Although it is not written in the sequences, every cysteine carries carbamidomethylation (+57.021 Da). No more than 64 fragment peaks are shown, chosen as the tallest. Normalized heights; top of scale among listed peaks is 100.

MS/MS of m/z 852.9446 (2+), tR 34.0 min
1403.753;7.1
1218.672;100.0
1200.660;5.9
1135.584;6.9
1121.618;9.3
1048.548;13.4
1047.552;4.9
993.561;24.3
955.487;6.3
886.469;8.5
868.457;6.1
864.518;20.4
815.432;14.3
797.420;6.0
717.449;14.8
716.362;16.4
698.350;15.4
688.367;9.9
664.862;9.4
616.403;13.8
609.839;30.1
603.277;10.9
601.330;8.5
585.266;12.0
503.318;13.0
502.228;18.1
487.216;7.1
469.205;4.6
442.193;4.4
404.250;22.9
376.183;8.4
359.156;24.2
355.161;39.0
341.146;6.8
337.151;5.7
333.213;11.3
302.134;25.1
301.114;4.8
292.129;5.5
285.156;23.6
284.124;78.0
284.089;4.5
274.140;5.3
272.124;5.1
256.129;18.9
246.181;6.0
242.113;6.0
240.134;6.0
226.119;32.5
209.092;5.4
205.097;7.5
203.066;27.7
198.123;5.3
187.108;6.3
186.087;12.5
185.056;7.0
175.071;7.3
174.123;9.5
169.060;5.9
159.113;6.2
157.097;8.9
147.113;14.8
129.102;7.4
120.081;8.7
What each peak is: 147.113 y1 +K, 246.181 y2 +V, 333.213 y3 +S, 404.250 y4 +A, 503.318 y5 +V, 616.403 y6 +L, 717.449 y7 +T, 864.518 y8 +F, 993.561 y9 +E, 1121.618 y10 +Q, 1218.672 y11 +P, 609.839 y11 2+, 1403.753 y13 +GQ, 203.066 b2 +DS, 302.134 b3 +V, 359.156 b4 +G, 487.216 b5 +Q, 129.102 y1-H2O, 1200.660 y11-H2O, 601.330 y11-NH3 2+, 664.862 y12-H2O 2+, 185.056 b2-H2O, 284.124 b3-H2O, 341.146 b4-H2O, 469.205 b5-H2O, 175.071 a2, 274.140 a3, 157.097 internal-VG, 159.113 internal-SV-CO, 186.087 internal-GQ, 187.108 internal-SV, 198.123 internal-QP-CO, 226.119 internal-QP, 285.156 internal-VGQ, 337.151 internal-PQE-H2O, 355.161 internal-PQE, 502.228 internal-PQEF, 603.277 internal-PQEFT, 716.362 internal-PQEFTL, 120.081 imm. F
Peptide call: DSVGQPQEFTLVASVK
Probability: 99%
Molecular formula: C75H121N19O26 | Calculated monoisotopic mass: 1703.8730 Da | Mass error: +1.0 ppm | Matched intensity: 78% | Bond coverage: 14 of 15 | Residues the ladder does not order: D1-S2

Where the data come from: The protease here was trypsin. These spectra were measured on Q Exactive.